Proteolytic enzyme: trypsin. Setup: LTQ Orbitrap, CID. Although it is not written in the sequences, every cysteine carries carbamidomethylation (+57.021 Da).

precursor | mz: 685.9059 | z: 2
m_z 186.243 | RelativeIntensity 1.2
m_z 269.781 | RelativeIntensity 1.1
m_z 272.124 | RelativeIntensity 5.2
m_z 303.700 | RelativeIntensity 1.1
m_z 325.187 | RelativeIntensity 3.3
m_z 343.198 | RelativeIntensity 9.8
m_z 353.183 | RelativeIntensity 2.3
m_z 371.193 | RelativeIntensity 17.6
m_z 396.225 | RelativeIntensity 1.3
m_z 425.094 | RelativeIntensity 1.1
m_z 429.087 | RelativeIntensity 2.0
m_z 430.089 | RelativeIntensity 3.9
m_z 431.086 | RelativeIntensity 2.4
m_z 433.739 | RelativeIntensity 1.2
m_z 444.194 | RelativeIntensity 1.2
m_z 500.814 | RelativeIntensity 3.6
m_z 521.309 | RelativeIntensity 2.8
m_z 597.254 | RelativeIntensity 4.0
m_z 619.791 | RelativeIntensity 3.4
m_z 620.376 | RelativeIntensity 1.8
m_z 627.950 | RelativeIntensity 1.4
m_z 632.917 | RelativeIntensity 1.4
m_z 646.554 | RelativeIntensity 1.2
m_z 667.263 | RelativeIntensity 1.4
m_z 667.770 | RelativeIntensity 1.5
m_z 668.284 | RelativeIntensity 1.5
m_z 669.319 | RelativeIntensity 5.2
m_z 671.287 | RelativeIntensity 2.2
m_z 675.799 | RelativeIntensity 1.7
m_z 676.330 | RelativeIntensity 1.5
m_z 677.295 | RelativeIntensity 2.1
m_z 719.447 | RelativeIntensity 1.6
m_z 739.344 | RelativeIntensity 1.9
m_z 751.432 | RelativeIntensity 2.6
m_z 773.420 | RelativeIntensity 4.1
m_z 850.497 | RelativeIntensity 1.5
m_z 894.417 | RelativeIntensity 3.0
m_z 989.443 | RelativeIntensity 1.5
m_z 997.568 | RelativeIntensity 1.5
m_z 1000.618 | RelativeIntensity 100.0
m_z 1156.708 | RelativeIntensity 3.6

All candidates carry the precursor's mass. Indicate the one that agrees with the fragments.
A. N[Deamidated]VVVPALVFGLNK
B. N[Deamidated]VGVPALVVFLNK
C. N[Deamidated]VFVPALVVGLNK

B, that is, N[Deamidated]VGVPALVVFLNK.

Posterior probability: 98%
Peak labels: y(9) 1000.618, b(4) 371.193, a(4) 343.198, b(3) 272.124, y(9)^2+ 500.814, y(11) 1156.708, int(GVPA) 325.187, y(4) 521.309, b(8) 751.432, b(4)-H2O 353.183, y(5) 620.376, y(6) 719.447, b(10) 997.568, b(9) 850.497